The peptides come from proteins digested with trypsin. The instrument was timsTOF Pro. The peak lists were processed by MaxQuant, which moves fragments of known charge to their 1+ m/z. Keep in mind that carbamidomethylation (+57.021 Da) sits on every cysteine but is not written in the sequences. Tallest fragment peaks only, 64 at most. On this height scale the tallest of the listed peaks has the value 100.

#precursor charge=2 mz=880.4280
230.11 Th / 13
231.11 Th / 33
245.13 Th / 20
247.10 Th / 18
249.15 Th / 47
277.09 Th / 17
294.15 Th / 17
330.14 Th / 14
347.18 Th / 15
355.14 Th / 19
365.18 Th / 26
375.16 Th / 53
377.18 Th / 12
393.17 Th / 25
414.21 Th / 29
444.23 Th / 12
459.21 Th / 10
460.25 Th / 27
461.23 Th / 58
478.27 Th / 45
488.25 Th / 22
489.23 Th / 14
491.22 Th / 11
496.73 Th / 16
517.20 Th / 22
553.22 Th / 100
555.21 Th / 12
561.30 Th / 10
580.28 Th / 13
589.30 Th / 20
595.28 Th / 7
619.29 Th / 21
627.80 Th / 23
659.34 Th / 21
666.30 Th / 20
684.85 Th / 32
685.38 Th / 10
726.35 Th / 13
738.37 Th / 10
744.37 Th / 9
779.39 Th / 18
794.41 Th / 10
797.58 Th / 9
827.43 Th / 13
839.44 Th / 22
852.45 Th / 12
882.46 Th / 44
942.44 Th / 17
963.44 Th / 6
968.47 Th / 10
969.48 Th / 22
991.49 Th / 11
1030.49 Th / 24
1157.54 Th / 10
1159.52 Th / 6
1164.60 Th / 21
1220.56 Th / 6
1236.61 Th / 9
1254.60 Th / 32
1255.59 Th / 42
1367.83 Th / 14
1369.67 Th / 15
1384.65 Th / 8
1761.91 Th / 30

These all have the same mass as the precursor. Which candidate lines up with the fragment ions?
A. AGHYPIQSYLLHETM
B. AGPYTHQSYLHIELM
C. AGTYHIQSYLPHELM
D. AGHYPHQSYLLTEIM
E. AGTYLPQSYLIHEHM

Answer E: AGTYLPQSYLIHEHM.

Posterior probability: 0.99
Annotation:
- b3, 230.11
- a4, 365.18
- b4-H2O, 375.16
- b4, 393.17
- b5-H2O, 488.25
- y4, 553.22
- internal PQSYL, 589.30
- y10-NH3++, 619.29
- y10++, 627.80
- y5, 666.30
- y6, 779.39
- y7, 942.44
- b9-H2O, 963.44
- y9, 1157.54
- y10, 1254.60